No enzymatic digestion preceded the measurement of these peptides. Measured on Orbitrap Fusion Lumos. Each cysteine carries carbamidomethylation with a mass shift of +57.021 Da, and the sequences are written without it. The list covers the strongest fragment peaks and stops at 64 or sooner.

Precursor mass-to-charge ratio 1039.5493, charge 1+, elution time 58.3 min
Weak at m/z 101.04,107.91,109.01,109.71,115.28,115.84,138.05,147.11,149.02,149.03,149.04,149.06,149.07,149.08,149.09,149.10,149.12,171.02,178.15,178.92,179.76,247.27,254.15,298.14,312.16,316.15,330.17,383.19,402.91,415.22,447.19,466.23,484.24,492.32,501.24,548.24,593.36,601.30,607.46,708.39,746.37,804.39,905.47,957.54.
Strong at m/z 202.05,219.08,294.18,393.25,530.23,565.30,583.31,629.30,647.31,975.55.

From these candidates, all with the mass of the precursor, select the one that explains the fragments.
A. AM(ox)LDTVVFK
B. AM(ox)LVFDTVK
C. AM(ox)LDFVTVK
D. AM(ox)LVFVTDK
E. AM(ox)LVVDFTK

It is A, AM(ox)LDTVVFK.

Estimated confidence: confident, 99%
Fragment ions: {"y(1)": 147.11, "b(2)": 219.08, "y(2)": 294.18, "int DTV-18": 298.14, "int LDT-18": 312.16, "int DTV": 316.15, "int LDT": 330.17, "b(4)-64": 383.19, "y(3)": 393.25, "int DTVV": 415.22, "b(4)": 447.19, "b(5)-64": 484.24, "y(4)": 492.32, "b(5)-18": 530.23, "b(5)": 548.24, "b(6)-64": 583.31, "y(5)": 593.36, "b(6)-18": 629.30, "b(6)": 647.31, "y(6)": 708.39, "b(7)": 746.37, "precursor-64": 975.55}